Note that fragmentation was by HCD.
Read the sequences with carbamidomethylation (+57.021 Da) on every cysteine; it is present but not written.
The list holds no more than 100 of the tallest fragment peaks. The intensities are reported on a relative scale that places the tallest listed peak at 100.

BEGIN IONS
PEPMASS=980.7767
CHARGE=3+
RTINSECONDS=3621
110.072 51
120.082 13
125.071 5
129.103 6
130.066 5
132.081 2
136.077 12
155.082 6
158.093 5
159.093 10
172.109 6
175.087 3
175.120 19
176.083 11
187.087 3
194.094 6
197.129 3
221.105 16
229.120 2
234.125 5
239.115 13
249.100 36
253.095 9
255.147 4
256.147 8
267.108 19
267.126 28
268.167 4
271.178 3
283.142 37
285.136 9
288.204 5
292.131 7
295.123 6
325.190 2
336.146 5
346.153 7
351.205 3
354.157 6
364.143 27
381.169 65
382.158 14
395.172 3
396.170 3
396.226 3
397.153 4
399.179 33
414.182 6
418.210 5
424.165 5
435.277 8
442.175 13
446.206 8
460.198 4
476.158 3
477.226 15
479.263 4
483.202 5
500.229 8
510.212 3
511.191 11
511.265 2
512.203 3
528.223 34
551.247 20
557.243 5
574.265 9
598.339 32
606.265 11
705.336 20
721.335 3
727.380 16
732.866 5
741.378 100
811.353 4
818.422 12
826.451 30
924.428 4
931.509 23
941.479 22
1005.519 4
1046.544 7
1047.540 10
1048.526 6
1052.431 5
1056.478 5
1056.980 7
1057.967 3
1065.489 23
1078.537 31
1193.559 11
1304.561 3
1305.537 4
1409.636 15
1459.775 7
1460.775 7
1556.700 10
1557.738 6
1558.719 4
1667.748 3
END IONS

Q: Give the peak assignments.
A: 175.120 [y_1] | 288.204 [y_2] | 435.277 [y_3] | 598.339 [y_4] | 727.380 [y_5] | 826.451 [y_6] | 941.479 [y_7] | 1078.537 [y_8] | 1193.559 [y_9] | 1409.636 [y_11] | 1556.700 [y_12] | 924.428 [y_14^2] | 1065.489 [y_17^2] | 399.179 [b_3] | 528.223 [b_4] | 811.353 [b_6] | 158.093 [y_1-17] | 271.178 [y_2-17] | 1667.748 [y_13-17] | 1056.478 [y_17-18^2] | 1056.980 [y_17-17^2] | 381.169 [b_3-18] | 510.212 [b_4-18] | 511.191 [b_4-17] | 234.125 [a_2] | 500.229 [a_4] | 155.082 [internal-PG] | 229.120 [internal-VE] | 239.115 [internal-HE-28] | 249.100 [internal-HE-18] | 253.095 [internal-DH] | 267.108 [internal-HE] | 283.142 [internal-PGQ] | 285.136 [internal-FH] | 292.131 [internal-QY] | 396.170 [internal-FHE-18] | 414.182 [internal-FHE] | 446.206 [internal-PGQY] | 574.265 [internal-PGQYQ] | 721.335 [internal-PGQYQF] | 110.072 [imm. H] | 120.082 [imm. F] | 136.077 [imm. Y] | 159.093 [imm. W]

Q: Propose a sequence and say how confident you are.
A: NFHEPWPGQYQFSEDHDVEYFLR, 99%

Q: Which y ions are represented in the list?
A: y1, y2, y3, y4, y5, y6, y7, y8, y9, y11, y12, y14 and y17.